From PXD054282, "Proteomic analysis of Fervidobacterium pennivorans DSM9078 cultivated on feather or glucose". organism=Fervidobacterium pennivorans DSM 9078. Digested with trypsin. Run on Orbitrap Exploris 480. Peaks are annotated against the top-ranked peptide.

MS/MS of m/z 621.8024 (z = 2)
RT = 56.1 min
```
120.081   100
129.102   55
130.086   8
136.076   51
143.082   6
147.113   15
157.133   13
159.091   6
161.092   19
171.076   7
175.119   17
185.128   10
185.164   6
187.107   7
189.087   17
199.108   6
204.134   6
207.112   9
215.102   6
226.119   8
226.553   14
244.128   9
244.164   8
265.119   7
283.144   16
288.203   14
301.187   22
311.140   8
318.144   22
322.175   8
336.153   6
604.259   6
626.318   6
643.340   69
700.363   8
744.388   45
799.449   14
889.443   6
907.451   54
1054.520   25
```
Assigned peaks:
m/z 175.12: y1
m/z 288.20: y2
m/z 643.34: y5
m/z 322.18: y5^2+
m/z 744.39: y6
m/z 907.45: y7
m/z 1054.52: y8
m/z 189.09: b2
m/z 336.15: b3
m/z 626.32: y5-17
m/z 889.44: y7-18
m/z 171.08: b2-18
m/z 318.14: b3-18
m/z 161.09: a2
m/z 199.11: int(TP)
m/z 265.12: int(YT)
m/z 283.14: int(FY-28)
m/z 311.14: int(FY)
m/z 120.08: F immonium
m/z 136.08: Y immonium
Putative peptide: TSFYTPEELR (secure, 99%)
Error: -2.1 ppm; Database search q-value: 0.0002; Organism: Fervidobacterium pennivorans; Residues the ladder does not order: T1-S2, P6-E8